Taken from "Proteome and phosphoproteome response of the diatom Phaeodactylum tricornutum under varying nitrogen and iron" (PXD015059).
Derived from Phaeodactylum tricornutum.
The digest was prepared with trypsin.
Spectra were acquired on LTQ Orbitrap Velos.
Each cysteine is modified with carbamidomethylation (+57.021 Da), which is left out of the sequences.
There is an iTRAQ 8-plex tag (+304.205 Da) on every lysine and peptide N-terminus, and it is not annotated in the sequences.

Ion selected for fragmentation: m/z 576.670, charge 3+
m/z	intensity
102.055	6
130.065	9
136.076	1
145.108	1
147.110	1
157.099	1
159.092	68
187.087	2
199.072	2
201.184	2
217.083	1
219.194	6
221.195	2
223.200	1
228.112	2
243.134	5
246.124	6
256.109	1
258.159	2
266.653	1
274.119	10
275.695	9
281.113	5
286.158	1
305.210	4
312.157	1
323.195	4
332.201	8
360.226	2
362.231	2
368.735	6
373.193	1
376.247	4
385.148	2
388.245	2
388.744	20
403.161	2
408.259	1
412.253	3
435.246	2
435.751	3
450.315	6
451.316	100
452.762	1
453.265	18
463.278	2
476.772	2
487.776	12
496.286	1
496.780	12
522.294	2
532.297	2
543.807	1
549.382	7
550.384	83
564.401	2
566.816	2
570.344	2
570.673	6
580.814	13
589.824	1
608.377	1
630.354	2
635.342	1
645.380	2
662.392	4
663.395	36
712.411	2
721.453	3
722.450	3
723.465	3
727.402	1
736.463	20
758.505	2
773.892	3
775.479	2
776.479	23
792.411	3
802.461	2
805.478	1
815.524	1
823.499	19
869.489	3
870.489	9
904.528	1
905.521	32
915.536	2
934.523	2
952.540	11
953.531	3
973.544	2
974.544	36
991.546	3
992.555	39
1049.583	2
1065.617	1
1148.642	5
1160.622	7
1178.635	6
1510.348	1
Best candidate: ASSLLESWVK, 0.90
Modifications: only the fixed ones; Backbone bonds with an ion: 8 of 9; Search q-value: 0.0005; Protein: anthranilate phosphoribosyltransferase (PTTT1_LOCUS18521, A0A8J9X1S0); Location: 336-345; Species: Phaeodactylum tricornutum; Stretches of unproven order: S3-L4
Fragment annotation: 451.316 (y1 +K), 550.384 (y2 +V), 275.695 (y2²⁺), 736.463 (y3 +W), 368.735 (y3²⁺), 823.499 (y4 +S), 412.253 (y4²⁺), 952.540 (y5 +E), 476.772 (y5²⁺), 1065.617 (y6 +L), 376.247 (b1 +A), 463.278 (b2 +S), 663.395 (b4 +SL), 776.479 (b5 +L), 905.521 (b6 +E), 992.555 (b7 +S), 1178.635 (b8 +W), 360.226 (y3-NH3²⁺), 805.478 (y4-H2O), 934.523 (y5-H2O), 532.297 (b3-H2O), 645.380 (b4-H2O), 974.544 (b7-H2O), 1160.622 (b8-H2O), 570.673 (parent-H2O³⁺), 199.072 (int(ES-H2O)), 217.083 (int(ES)), 243.134 (int(LE)), 246.124 (int(SW-CO)), 256.109 (int(SW-H2O)), 274.119 (int(SW)), 385.148 (int(ESW-H2O)), 403.161 (int(ESW)), 102.055 (immonium E), 159.092 (immonium W), 305.210 (tag ion)